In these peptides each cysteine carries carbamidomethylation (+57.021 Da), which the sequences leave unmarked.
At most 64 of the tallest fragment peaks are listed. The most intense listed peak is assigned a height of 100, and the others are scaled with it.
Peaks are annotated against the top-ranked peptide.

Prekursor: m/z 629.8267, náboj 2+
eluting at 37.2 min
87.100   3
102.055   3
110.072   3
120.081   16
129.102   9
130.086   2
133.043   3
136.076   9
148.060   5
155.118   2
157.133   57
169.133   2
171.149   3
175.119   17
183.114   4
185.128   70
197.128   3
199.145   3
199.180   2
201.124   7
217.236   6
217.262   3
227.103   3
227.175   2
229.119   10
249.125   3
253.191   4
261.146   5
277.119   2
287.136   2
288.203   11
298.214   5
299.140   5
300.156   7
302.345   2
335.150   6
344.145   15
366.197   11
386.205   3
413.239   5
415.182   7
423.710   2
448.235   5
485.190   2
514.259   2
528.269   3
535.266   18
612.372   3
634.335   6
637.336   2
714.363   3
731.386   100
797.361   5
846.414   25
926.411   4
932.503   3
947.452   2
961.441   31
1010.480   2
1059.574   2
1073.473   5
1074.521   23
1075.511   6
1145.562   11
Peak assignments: 175.119 (y1), 335.150 (y2), 448.235 (y3), 535.266 (y4), 634.335 (y5), 731.386 (y6), 366.197 (y6^2), 846.414 (y7), 423.710 (y7^2), 961.441 (y8), 1074.521 (y9), 1145.562 (y10), 185.128 (b2), 298.214 (b3), 413.239 (b4), 528.269 (b5), 714.363 (y6-NH3), 157.133 (a2), 169.133 (int. PV-CO), 183.114 (int. SL-H2O), 197.128 (int. PV), 201.124 (int. SL), 229.119 (int. LD), 300.156 (int. ALD), 344.145 (int. LDD), 415.182 (int. ALDD), 133.043 (immonium C(cam))
Putative peptide: IALDDPVSLCR, 99%
PTMs: only the fixed ones
Elemental formula: C53H91N15O18S
Calculated monoisotopic mass: 1257.6387 Da
Matched intensity: 75%
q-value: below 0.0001
From protein: WD-40 repeat protein family (QR46_1815, A0A132NVU3)
Observed mass: 1257.639 Da

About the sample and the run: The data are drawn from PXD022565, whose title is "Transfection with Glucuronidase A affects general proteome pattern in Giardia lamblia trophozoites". This sample is of Giardia duodenalis assemblage B origin. Experimental condition: strain: WBC6; material: trophozoites; genotype: wild type (untransfected); medium: modified TYI-S-33. The digest was prepared with trypsin. Acquisition: HCD on Q Exactive HF.